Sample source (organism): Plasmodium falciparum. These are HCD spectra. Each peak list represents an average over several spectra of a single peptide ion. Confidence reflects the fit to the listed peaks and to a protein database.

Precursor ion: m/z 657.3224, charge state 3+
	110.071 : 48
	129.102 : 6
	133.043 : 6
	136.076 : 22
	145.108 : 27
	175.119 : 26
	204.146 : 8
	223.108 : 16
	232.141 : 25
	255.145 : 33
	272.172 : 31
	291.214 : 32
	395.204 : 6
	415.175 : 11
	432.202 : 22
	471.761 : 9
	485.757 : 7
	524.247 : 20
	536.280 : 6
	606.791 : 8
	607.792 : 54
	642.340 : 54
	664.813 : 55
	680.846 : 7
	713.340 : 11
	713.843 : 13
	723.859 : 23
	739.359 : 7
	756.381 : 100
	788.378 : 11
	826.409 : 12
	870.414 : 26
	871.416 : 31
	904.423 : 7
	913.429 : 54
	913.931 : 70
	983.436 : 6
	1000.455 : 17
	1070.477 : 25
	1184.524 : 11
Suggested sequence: [+144.1021]-SYESSK[+144.1021]EDNPIC[+57.0215]PR
Certainty: 99%
Molecular formula: C77[13C]6H132N22[15N]2O29S | Theoretical neutral mass: 1968.9455 Da | Intensity explained: 64% | Bonds covered: 11 of 13 | Order not fixed by the main ion series: S4-K6
Assigned peaks:
m/z 133.04: imm. C(cam)
m/z 136.08: imm. Y
m/z 145.11: whole tag
m/z 175.12: y1
m/z 204.15: a1
m/z 232.14: b1
m/z 255.15: y2-NH3
m/z 272.17: y2
m/z 395.20: b2
m/z 415.18: y3-NH3
m/z 432.20: y3
m/z 485.76: b6(2+)
m/z 524.25: b3
m/z 607.79: b8(2+)
m/z 642.34: y5
m/z 664.81: b9(2+)
m/z 713.34: b10(2+)
m/z 713.84: b10(2+) M+1
m/z 723.86: y11(2+)
m/z 739.36: y6-NH3
m/z 756.38: y6
m/z 788.38: y12(2+)
m/z 871.42: y7
m/z 1000.46: y8